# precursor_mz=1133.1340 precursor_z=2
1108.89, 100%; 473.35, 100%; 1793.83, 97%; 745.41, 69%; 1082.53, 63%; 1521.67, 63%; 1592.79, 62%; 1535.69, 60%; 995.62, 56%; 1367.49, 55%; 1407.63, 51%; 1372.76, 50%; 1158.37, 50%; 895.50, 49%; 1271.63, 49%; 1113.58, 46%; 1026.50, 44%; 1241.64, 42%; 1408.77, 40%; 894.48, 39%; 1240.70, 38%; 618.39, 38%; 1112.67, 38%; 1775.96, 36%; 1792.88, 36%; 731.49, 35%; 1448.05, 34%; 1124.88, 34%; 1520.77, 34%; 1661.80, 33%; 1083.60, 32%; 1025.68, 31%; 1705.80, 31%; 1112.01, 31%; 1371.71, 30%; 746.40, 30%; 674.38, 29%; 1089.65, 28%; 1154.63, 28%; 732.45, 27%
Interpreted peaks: 473.35: y2; 674.38: y4; 745.41: y5; 995.62: y7; 1082.53: y8; 1240.70: y10; 1371.71: y11; 618.39: b4; 731.49: b5; 894.48: b6; 1025.68: b7; 1112.67: b8; 1407.63: b11; 1520.77: b12; 1792.88: b15; 746.40: y5 M+1; 1083.60: y8 M+1; 1408.77: b11 M+1
Candidate sequences:
1. (tmt)-ALFGLYMSASHIASNPK(tmt) (0.99)
Mods: a TMT 6/10/11-plex tag on the N-terminus and a TMT 6/10/11-plex tag on K17; Formula: C98[13C]8H167N23[15N]2O27S; Error: +6.2 ppm; Share of listed intensity explained: 43%; Bonds covered: 11 of 16; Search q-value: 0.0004; Neutral mass: 2264.253 Da

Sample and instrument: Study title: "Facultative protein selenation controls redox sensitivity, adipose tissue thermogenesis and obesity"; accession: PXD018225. Origin (species): Mus musculus. Enzymatic digestion was performed using trypsin. Data were collected with CID fragmentation on LTQ Orbitrap Velos. Fragment m/z values are accurate only to about 0.5.